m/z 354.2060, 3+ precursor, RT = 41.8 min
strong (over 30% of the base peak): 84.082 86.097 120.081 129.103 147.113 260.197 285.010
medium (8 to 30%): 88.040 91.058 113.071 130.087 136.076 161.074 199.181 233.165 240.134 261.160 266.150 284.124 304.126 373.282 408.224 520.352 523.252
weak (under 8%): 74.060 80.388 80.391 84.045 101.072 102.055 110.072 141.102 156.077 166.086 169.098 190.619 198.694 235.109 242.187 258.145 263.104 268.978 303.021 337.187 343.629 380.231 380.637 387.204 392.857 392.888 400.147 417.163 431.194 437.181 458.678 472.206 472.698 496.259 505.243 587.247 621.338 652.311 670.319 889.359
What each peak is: 147.113 (y1 +K) | 74.060 (y1^2) | 260.197 (y2 +L) | 373.282 (y3 +L) | 520.352 (y4 +F) | 258.145 (b2 +EK) | 129.103 (y1-18) | 130.087 (y1-17) | 242.187 (y2-18) | 240.134 (b2-18) | 337.187 (b3-18) | 169.098 (b3-18^2) | 408.224 (b4-18) | 523.252 (b5-18) | 670.319 (b6-18) | 102.055 (a1) | 233.165 (int(FL-28)) | 235.109 (int(DF-28)) | 261.160 (int(FL)) | 263.104 (int(DF)) | 284.124 (int(PAD)) | 431.194 (int(PADF)) | 84.045 (imm E-18) | 84.082 (imm K-17) | 86.097 (imm L/I) | 88.040 (imm D) | 120.081 (imm F)
Hits:
1) EKPADFLLK: 0.99
Modifications: none; Molecular formula: C50H81N11O14; Mass error: -0.3 ppm; Matched intensity: 72%; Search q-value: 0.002; Source protein: bis(5'-nucleosyl)-tetraphosphatase (symmetrical) (FUT82_07495, A0A0B7GVB8)

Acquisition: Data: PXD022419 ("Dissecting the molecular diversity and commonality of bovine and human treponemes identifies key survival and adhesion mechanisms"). Recorded for this sample: organism: Treponema phagedenis; material: cell pellet. Peptides were produced with trypsin as the protease. MS instrument: Q Exactive.